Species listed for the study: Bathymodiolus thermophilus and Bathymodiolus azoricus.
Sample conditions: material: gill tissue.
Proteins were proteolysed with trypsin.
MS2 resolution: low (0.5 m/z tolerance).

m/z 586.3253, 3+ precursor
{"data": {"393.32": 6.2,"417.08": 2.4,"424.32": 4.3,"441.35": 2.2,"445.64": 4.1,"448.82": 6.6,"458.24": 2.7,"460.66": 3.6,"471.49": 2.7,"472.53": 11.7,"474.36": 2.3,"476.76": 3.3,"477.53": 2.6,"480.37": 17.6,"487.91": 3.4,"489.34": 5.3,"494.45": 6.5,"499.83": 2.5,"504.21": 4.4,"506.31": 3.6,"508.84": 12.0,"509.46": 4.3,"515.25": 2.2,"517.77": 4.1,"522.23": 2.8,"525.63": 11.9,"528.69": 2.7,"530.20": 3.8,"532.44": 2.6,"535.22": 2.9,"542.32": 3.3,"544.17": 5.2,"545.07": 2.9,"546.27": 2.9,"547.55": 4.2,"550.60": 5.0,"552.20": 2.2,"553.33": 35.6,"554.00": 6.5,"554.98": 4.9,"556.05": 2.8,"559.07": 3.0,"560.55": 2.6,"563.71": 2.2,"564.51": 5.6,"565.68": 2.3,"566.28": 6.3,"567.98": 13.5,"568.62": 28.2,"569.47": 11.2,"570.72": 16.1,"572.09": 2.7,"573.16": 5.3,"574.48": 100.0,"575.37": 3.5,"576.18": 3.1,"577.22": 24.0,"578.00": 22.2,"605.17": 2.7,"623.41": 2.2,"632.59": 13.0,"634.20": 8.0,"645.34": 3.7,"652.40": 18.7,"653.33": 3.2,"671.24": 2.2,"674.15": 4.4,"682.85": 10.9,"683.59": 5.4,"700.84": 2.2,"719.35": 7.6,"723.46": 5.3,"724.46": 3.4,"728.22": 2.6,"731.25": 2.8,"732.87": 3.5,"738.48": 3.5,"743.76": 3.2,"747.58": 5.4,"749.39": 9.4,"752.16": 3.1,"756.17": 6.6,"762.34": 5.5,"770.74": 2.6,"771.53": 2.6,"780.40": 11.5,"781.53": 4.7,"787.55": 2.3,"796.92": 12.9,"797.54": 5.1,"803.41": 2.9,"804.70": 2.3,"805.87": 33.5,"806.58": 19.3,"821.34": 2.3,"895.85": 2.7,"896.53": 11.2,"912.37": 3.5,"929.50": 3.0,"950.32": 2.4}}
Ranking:
1. HPVIVVTGSSGAGTTFVK 0.99
Chemical formula: C79H129N21O24 | Calculated mass: 1755.9519 Da | Precursor mass error: +1.2 ppm | Intensity explained: 26% | Measured neutral mass: 1755.954 Da
Assignments:
- 652.40: y(6)
- 723.46: y(7)
- 780.40: y(8)
- 546.27: b(5)
- 645.34: b(6)
- 803.41: b(8)
- 553.33: b(12)++
- 632.59: b(14)++
- 682.85: b(15)++
- 805.87: b(17)++
- 480.37: b(10)-H2O++
- 508.84: b(11)-H2O++
- 796.92: b(17)-H2O++
- 653.33: y(6) M+1
- 781.53: y(8) M+1